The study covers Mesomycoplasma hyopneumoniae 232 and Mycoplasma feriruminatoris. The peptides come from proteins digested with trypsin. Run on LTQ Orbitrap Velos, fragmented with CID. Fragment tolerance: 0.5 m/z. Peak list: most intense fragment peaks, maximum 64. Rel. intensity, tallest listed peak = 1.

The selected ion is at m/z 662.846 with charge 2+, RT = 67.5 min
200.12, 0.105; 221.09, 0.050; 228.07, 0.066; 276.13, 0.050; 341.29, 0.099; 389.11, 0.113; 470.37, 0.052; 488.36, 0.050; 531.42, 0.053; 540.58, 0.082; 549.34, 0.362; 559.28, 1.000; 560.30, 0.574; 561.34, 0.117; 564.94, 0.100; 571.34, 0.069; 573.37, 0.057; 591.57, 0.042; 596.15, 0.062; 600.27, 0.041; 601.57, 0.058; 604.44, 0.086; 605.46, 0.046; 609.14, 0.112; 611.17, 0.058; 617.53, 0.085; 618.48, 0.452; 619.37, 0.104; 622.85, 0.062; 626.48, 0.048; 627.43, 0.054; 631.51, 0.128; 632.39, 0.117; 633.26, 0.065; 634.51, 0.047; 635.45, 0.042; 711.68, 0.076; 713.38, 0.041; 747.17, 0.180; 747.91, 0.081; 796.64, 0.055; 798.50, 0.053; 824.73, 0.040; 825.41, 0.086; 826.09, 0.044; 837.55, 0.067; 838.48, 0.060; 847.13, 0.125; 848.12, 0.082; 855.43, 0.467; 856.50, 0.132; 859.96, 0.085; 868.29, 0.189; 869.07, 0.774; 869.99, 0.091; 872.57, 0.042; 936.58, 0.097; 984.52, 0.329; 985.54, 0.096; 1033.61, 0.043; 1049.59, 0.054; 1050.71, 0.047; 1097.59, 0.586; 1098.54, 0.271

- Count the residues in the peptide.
  Residue count: 11.

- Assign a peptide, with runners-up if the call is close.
  1. NILEGM(+15.99)YVIEK: very high, 99%

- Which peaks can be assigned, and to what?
  200.12 is a2, 228.07 is b2, 276.13 is y2, 341.29 is b3, 488.36 is y4, 549.34 is y9(2+), 798.50 is y6, 855.43 is y7, 856.50 is y7 iso1, 936.58 is b8, 984.52 is y8, 985.54 is y8 iso1, 1049.59 is b9, 1097.59 is y9, 1098.54 is y9 iso1

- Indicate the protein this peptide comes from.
  Uncharacterized protein (mhp535, Q600C1, Mesomycoplasma hyopneumoniae), residues 332 to 342.

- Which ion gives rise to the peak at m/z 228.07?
  The peak at m/z 228.07 belongs to b2, i.e. the first 2 residues (NI), charge 1+.

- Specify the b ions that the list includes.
  b2, b3, b8 and b9.

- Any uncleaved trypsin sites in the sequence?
  It has none.